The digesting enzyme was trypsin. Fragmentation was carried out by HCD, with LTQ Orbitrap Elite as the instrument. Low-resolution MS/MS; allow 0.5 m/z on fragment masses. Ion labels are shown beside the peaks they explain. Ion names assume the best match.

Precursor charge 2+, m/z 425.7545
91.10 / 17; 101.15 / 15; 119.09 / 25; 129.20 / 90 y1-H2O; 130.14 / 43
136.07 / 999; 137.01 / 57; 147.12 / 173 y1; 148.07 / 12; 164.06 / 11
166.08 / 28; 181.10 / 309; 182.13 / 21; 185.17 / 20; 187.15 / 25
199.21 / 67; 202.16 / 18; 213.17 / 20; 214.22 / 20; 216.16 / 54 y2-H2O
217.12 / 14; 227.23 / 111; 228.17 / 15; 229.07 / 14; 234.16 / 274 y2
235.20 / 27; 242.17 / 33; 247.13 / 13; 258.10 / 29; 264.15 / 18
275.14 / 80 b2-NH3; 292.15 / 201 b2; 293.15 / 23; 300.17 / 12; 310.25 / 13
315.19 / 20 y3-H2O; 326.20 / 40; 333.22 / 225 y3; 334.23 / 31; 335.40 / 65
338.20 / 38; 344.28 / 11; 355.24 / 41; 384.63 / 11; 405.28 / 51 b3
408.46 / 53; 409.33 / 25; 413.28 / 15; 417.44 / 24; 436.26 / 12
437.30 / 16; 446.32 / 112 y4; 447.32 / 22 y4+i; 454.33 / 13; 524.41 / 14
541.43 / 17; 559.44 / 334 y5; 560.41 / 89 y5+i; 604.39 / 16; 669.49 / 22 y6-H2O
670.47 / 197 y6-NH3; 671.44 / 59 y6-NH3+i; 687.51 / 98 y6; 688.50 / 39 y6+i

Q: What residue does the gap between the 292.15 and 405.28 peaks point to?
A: They sit 113.13 apart, and that matches leucine or isoleucine (L/I) (residue mass 113.08).

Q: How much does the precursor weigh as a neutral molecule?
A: Neutral mass = 2 × (m/z − 1.00728) = 849.494 Da.

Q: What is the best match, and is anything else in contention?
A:
1. YQLIVSK - 0.99

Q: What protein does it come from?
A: L-arabinose isomerase (Ccel_1033, B8I9D5, Ruminiclostridium cellulolyticum), residues 393 to 399.

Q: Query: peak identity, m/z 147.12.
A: Ion y1 is the peak at m/z 147.12: the last residue (K), charge 1+.